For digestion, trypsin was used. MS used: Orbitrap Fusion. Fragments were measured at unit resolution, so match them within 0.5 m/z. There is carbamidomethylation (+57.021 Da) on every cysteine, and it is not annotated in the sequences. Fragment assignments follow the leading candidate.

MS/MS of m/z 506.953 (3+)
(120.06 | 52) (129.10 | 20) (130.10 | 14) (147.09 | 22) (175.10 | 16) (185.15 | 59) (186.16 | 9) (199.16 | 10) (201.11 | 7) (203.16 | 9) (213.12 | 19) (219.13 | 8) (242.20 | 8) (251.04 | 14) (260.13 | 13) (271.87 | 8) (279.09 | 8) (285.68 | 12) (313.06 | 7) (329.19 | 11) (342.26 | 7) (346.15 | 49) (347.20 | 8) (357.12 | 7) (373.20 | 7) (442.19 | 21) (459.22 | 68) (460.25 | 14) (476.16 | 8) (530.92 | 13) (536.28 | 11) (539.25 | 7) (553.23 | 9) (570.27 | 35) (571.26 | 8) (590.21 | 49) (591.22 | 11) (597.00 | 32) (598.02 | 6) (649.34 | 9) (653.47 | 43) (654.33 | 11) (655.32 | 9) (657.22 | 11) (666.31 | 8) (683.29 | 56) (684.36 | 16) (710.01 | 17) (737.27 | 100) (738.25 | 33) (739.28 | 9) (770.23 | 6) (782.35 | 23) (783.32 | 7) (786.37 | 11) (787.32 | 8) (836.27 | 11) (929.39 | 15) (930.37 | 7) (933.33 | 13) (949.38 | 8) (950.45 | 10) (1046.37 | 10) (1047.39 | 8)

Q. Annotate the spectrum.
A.
y6	737.27
y4	459.22
b6	683.29
immonium F	120.06
y5	590.21
y3	346.15
b5	570.27
y6 isotope	738.25
b7	782.35
b4	442.19
b6 isotope	684.36
y1	175.10
b8	929.39
y4 isotope	460.25
b9++	530.92
b5++	285.68
b3	329.19
y5 isotope	591.22
y7	836.27
b5-NH3	553.23
b5 isotope	571.26
y8	949.38
b6-NH3	666.31
y9++	539.25
b8 isotope	930.37
b6++	342.26
b7 isotope	783.32

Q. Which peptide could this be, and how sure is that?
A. KEALQLVFMLGNR (very strong)